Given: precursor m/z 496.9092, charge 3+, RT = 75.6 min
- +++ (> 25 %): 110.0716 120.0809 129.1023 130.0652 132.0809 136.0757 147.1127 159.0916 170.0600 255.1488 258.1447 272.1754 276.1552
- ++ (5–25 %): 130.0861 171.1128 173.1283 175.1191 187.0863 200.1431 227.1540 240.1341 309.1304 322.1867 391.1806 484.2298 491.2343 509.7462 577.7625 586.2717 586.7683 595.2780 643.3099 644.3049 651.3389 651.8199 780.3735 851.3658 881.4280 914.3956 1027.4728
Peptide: WIGNHTEFLDEK (99%)
Monoisotopic mass: 1487.7045 Da
Mass error: +0.9 ppm
Cleavages seen: 9 of 11
Protein: RAD50-interacting protein 1 (RINT1, Q6NUQ1)
Location: 343-354
Taxon: Homo sapiens
Observed mass: 1487.706 Da
Order not fixed by the main ion series: G3-N4, F8-L9
Fragment assignments: 159.0916 (W immonium); 258.1447 (y2-H2O); 129.1023 (y1-H2O); 272.1754 (a2); 276.1552 (y2); 110.0716 (H immonium); 120.0809 (F immonium); 147.1127 (y1); 651.8199 (y11 2+); 130.0861 (y1-NH3); 595.2780 (y10 2+); 586.7683 (y10-NH3 2+); 881.4280 (y7); 491.2343 (precursor-NH3 3+); 509.7462 (y8 2+); 391.1806 (y3); 780.3735 (y6); 651.3389 (y5); 586.2717 (y10-H2O 2+); 484.2298 (b8-H2O 2+); 309.1304 (int GNH); 171.1128 (int IG); 643.3099 (y11-NH3 2+)

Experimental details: Species: Homo sapiens. Experimental condition: material: peripheral blood mononuclear cell nuclear extract; treatment: none (nuclear proteome); extract: nuclear extract, FASP digest; method: label-free, SAX fractionation; fraction: SAX pH 4. Which fragmentation method? HCD.